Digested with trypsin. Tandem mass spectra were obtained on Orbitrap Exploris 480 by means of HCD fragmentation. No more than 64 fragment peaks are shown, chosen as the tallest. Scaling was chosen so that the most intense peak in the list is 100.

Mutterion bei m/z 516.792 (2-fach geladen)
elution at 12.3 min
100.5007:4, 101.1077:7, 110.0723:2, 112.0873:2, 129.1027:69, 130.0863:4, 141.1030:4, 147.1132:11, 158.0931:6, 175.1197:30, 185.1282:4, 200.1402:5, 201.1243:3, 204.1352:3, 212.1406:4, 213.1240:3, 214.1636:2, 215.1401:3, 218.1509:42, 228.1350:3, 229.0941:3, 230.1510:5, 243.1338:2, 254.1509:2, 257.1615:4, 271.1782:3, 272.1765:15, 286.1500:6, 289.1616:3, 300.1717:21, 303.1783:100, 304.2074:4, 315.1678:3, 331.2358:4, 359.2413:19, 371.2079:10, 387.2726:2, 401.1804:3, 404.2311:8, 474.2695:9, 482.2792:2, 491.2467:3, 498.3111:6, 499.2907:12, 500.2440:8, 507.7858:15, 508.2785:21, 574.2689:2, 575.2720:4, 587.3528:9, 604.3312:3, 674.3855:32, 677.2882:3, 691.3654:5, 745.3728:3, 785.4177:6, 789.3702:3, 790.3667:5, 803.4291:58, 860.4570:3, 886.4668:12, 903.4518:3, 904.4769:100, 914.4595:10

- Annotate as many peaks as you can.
  a1	101.1077
imm. R-NH3	112.0873
y1-NH3	158.0931
y1	175.1197
AI internal	185.1282
SL internal	201.1243
b2-H2O	212.1406
b2-NH3	213.1240
b2	230.1510
y2-NH3	271.1782
y3	359.2413
y4	474.2695
precursor-H2O(2+)	507.7858
precursor-NH3(2+)	508.2785
y5	587.3528
y6	674.3855
b7	745.3728
y7-H2O	785.4177
y7	803.4291
y8-H2O	886.4668
y8	904.4769

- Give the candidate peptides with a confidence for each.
  KTESLDAIR
P(correct): 0.99
Next best: nothing close

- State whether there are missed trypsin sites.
  Cleavage was missed after K1, for a total of 1.

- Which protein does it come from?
  Phosphatase, YrbI family (DVU_1625, Q72BL0, Nitratidesulfovibrio vulgaris), residues 86 to 94.

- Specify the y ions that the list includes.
  y1, y3, y4, y5, y6, y7 and y8.